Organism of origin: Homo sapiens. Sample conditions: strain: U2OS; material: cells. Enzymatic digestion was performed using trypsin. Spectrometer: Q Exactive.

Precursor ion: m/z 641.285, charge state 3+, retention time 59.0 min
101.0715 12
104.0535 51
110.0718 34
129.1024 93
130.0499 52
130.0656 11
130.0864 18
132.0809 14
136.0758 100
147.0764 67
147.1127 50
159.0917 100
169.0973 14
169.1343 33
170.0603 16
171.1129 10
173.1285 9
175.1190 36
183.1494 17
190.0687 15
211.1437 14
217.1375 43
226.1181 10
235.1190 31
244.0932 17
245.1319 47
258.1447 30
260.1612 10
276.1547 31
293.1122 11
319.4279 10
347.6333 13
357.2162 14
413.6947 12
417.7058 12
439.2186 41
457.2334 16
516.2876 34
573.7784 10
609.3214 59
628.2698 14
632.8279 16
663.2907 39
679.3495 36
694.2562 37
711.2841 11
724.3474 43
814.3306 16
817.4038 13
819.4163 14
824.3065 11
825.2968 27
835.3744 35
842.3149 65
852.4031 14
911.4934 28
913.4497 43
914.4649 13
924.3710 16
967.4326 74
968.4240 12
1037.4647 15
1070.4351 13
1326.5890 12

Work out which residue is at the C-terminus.
K, lysine.

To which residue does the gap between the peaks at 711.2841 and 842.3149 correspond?
The difference is 131.0308, which corresponds to methionine (M), residue mass 131.0405.

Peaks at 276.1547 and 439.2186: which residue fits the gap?
The spacing of 163.0639 matches tyrosine (Y), whose residue mass is 163.0633.

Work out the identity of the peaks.
y(1) +K (147.1127), y(2) +E (276.1547), y(3) +Y (439.2186), y(5) +GL (609.3214), y(6) +D (724.3474), y(7) +Q (852.4031), y(8) +D (967.4326), y(11) +DMI (1326.5890), b(6) (711.2841), b(7) +M (842.3149), b(9) +ID (1070.4351), y(1)-H2O (129.1024), y(1)-NH3 (130.0864), y(2)-H2O (258.1447), y(2)-NH3^2 (130.0656), y(7)-NH3 (835.3744), y(7)-H2O^2 (417.7058), b(6)-NH3 (694.2562), b(6)-NH3^2 (347.6333), b(7)-H2O (824.3065), b(7)-NH3 (825.2968), a(7) (814.3306), int. GL (171.1129), int. MI-CO (217.1375), int. DQ (244.0932), int. MI (245.1319), int. YE (293.1122), imm Q (101.0715), imm M (104.0535), imm H (110.0718), imm Y (136.0758), imm W (159.0917)

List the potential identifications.
WNGHTDMIDQDGLYEK 0.99

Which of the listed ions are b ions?
b6, b7 and b9.

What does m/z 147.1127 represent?
m/z 147.1127, ion y(1), the last residue (K), charge 1+.

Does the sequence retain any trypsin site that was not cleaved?
Zero.

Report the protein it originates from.
Prenylcysteine oxidase 1 (PCYOX1, Q9UHG3), residues 485 to 500.